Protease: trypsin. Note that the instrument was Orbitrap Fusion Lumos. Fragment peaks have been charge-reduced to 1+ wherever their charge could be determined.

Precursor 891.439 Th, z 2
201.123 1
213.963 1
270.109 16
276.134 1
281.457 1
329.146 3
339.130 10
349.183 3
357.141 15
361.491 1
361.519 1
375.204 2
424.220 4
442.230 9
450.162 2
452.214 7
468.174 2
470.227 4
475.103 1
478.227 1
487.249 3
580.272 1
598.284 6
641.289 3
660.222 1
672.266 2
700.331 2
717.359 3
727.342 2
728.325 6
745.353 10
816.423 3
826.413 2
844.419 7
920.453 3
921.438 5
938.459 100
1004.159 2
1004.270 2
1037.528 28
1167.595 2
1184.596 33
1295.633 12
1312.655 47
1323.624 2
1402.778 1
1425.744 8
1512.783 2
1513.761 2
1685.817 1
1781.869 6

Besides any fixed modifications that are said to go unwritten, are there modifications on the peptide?
The answer is no.

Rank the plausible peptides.
1) PGDSIQFVPLSYESSR: high, 99%

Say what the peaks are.
y8	938.459
y11	1312.655
y10	1184.596
y9	1037.528
b3	270.109
b4	357.141
y11-17	1295.633
b7	745.353
b4-18	339.130
a5	442.230
y12	1425.744
b8	844.419
b5-18	452.214
b6	598.284
y6	728.325
prec	1781.869
y8-17	921.438
b5	470.227
a8	816.423
y3	349.183
a4	329.146
y8-18	920.453
a7	717.359
y5	641.289
b7-18	727.342
y13	1512.783
b8-18	826.413
internal-QFV	375.204
b6-18	580.272
internal-SI	201.123
internal-QF	276.134
y4	478.227

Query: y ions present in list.
y3, y4, y5, y6, y8, y9, y10, y11, y12 and y13.

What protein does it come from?
Urea amidolyase (DUR1,2, P32528), residues 1373 to 1388.

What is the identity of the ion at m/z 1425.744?
m/z 1425.744 = y12; the last 12 residues (IQFVPLSYESSR), charge 1+.